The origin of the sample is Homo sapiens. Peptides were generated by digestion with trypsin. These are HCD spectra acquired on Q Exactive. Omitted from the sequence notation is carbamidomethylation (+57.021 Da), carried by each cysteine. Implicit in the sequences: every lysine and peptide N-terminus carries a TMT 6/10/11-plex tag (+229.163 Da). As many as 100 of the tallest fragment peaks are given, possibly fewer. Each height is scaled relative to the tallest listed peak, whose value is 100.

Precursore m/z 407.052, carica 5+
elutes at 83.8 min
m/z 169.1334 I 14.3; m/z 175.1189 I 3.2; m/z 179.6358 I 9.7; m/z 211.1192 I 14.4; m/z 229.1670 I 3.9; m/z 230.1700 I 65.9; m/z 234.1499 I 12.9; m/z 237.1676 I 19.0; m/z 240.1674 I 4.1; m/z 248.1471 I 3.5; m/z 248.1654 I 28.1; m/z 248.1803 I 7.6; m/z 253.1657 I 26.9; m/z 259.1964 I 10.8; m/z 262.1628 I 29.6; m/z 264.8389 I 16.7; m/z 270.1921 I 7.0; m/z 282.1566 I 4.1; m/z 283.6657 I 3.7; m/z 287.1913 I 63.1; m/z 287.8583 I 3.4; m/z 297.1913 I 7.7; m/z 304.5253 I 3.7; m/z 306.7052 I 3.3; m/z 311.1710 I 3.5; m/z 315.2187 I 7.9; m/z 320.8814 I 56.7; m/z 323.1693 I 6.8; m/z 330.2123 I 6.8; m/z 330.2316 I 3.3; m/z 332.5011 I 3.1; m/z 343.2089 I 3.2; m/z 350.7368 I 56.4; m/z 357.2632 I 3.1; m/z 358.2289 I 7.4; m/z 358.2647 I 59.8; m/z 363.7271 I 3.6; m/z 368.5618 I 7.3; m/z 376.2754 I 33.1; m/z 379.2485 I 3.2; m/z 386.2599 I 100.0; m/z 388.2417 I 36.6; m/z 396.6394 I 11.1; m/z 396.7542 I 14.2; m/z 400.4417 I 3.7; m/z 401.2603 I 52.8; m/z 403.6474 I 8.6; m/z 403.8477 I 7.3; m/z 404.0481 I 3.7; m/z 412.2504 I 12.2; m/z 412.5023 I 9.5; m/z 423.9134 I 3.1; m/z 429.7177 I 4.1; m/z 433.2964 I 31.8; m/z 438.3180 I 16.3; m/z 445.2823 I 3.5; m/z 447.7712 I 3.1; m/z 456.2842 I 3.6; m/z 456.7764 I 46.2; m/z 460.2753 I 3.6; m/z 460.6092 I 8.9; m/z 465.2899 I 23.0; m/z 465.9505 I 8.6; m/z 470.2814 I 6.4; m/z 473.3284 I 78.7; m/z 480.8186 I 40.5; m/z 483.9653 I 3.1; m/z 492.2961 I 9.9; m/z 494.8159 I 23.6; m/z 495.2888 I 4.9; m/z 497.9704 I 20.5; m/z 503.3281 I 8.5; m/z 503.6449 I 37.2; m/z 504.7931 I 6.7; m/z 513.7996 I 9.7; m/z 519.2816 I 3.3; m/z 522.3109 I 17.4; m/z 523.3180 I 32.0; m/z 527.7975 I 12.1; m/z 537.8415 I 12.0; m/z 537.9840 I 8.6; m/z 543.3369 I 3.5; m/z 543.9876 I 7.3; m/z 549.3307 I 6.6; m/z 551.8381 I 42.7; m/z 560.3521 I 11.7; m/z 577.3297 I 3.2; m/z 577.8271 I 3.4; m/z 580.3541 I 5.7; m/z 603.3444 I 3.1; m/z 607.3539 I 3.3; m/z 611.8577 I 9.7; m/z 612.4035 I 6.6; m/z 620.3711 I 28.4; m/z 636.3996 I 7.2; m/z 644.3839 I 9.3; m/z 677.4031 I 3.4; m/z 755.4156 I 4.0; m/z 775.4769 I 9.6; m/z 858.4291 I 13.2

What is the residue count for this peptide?
Length: 14 residues.

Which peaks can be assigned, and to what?
386.2599 b2, 473.3284 y2, 230.1700 intact tag, 287.1913 b1, 358.2647 a2, 350.7368 y4(2+), 401.2603 y5(2+), 456.7764 y6-17(2+), 551.8381 b8(2+), 503.6449 y11(3+), 388.2417 b5-17(2+), 376.2754 y1, 523.3180 b3, 262.1628 b3(2+), 620.3711 y9(2+), 494.8159 b7(2+), 465.2899 y6(2+), 237.1676 y2(2+), 522.3109 y7(2+), 264.8389 b5(3+), 396.7542 b5(2+), 259.1964 a1, 611.8577 y9-17(2+), 513.7996 y7-17(2+), 775.4769 b5-17, 465.9505 y10(3+), 403.6474 prec-17(5+), 315.2187 y3(2+), 297.1913 b6(3+), 403.8477 prec-17(5+) isotope, 636.3996 b4, 270.1921 int LR, 330.2123 b7(3+), 612.4035 y3-17, 549.3307 y12(3+), 404.0481 prec-17(5+) 2nd isotope, 456.2842 y6-18(2+), 311.1710 int PVN, 445.2823 b6(2+), 306.7052 y3-17(2+), 607.3539 b9-17(2+)

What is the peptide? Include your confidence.
* GVHLRPVNQTARPK - confident, 99%